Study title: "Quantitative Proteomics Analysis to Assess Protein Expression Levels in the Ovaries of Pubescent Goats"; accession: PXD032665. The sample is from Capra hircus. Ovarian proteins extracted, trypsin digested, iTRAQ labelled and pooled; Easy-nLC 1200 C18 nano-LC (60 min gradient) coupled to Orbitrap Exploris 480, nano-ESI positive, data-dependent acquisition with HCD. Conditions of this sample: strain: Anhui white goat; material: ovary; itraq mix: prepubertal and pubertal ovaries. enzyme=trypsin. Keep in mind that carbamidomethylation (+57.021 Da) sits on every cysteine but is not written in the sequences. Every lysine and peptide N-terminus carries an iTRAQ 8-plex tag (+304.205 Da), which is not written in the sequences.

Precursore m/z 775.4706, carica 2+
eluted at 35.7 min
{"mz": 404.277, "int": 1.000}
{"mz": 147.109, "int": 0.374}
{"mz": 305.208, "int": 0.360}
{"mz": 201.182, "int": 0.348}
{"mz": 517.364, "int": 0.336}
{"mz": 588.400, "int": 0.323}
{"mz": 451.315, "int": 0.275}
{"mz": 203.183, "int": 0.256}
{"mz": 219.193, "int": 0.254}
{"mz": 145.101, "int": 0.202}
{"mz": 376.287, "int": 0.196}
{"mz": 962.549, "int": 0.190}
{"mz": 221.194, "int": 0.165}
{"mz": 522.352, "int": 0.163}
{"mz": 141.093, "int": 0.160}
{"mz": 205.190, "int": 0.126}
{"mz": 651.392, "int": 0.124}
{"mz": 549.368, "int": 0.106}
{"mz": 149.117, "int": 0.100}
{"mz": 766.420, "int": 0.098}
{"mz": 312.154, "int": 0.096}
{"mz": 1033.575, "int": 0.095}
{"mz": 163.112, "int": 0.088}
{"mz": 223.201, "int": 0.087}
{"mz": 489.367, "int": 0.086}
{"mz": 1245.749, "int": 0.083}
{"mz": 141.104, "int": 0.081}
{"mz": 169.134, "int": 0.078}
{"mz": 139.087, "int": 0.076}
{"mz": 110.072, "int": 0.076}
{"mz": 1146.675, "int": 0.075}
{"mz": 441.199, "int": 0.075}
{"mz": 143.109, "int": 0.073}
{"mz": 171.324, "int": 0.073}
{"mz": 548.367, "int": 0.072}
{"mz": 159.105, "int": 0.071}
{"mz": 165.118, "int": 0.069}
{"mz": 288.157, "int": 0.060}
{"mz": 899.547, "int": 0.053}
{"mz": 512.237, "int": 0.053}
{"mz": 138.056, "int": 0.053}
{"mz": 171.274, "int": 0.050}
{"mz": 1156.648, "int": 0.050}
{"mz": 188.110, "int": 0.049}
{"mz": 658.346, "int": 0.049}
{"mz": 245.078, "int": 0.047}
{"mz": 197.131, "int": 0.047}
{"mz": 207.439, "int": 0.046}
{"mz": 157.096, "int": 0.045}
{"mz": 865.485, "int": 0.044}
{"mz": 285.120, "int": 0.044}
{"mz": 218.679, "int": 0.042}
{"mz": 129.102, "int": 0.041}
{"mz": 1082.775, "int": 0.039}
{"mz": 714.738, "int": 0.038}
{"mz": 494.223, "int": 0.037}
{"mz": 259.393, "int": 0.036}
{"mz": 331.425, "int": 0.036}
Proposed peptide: VIAPVDEAK (99%)
Modified residues: only the fixed ones | Molecular formula: C56[13C]14H120N16[15N]2O20 | Calculated monoisotopic mass: 1548.9337 Da | Explained intensity: 48% | Bond coverage: 8 of 8 | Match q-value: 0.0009 | Precursor neutral mass: 1548.927 Da | Stretches of unproven order: none
Annotated peaks:
y(1)	451.32
y(2)	522.35
y(3)	651.39
y(4)	766.42
y(5)	865.49
y(6)	962.55
y(7)	1033.58
y(8)	1146.68
b(1)	404.28
b(2)	517.36
b(3)	588.40
b(6)	899.55
a(1)	376.29
a(2)	489.37
int PVD	312.15
int PVDE	441.20
tag ion	305.21